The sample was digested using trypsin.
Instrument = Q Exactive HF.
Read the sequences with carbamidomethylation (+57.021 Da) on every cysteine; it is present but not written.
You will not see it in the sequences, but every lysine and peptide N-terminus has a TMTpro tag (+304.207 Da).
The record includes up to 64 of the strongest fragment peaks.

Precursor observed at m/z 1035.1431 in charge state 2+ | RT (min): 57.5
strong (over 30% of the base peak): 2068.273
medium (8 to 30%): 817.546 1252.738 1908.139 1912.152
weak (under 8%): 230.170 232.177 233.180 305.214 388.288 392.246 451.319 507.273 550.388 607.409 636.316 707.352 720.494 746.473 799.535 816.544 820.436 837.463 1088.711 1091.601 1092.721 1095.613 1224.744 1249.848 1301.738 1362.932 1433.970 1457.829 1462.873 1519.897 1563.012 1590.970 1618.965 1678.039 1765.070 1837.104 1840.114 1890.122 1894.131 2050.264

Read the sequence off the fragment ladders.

Precursor m/z = 1035.1431, charge = 2+, neutral mass = 2068.272 Da.

Stepping through the y ions from the C-terminus, beginning from water plus a proton (19.018):
y1 451.319: +432.301 = K(+304.21)
y2 550.388: +99.069 = V
y3 607.409: +57.021 = G
y4 720.494: +113.085 = L/I
y5 817.546: +97.052 = P
y6 1249.848: +432.302 = K(+304.21)
y7 1362.932: +113.084 = L/I
y8 1433.970: +71.038 = A
y9 1563.012: +129.042 = E
y10 1678.039: +115.027 = D
Final y -> MH+: 391.24 = S with the terminal +304.21

b series, N-terminal end first, starting from the mass of a proton (1.007):
b1 392.246: +391.239 = S with the terminal +304.21
b2 507.273: +115.027 = D
b3 636.316: +129.043 = E
b4 707.352: +71.036 = A
b5 820.436: +113.084 = L/I
b6 1252.738: +432.302 = K(+304.21)
b8 1462.873: +210.135 = a gap that may be L/I + P (this step gives no order)
b9 1519.897: +57.024 = G
b10 1618.965: +99.068 = V
End of the b ladder to MH+ - H2O: 432.30 = K(+304.21)

The peptide matched here is SDEALKPLGVK; its mass is calculated as 2068.271 Da. These steps cannot tell L from I.

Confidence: 99%
Assigned peaks: 817.546 = y5, 1252.738 = b6, 451.319 = y1, 1249.848 = y6, 820.436 = b5, 607.409 = y3, 1618.965 = b10, 1462.873 = b8, 1563.012 = y9, 707.352 = b4, 1224.744 = a6, 1519.897 = b9, 507.273 = b2, 305.214 = cleaved tag, 636.316 = b3, 1433.970 = y8, 1362.932 = y7, 1590.970 = a10, 550.388 = y2, 1678.039 = y10, 720.494 = y4, 392.246 = b1, 746.473 = EALK internal